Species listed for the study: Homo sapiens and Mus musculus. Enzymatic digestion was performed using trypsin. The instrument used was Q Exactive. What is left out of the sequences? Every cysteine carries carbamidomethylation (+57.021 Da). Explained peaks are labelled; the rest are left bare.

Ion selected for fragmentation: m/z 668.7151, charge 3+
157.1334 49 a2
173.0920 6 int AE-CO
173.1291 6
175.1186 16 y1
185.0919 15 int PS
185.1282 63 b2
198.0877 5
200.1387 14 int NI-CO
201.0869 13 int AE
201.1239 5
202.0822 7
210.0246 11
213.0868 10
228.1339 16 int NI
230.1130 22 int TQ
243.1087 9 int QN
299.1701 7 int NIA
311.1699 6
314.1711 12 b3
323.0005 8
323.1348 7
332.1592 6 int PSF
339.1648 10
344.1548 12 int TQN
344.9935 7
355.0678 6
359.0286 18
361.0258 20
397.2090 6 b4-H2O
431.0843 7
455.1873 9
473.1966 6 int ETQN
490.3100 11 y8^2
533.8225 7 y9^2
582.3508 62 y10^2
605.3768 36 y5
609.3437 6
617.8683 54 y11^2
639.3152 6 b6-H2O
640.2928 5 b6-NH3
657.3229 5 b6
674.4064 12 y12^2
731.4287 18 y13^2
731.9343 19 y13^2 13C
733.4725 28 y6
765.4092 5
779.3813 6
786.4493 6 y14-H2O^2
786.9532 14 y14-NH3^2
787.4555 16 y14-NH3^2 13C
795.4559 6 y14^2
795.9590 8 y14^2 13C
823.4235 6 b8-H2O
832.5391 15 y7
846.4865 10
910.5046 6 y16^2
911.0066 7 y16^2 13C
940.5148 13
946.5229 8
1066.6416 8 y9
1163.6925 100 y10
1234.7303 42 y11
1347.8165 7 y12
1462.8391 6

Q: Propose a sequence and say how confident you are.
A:
1) LAETQNIAPSFVKGFLLR (secure)

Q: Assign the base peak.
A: m/z: 1163.6925 | Ion: y10 | Description: the last 10 residues (PSFVKGFLLR), charge 1+

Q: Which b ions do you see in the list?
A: b2, b3 and b6.

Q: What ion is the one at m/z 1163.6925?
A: You are looking at y10 at m/z 1163.6925, which corresponds to the last 10 residues (PSFVKGFLLR), charge 1+.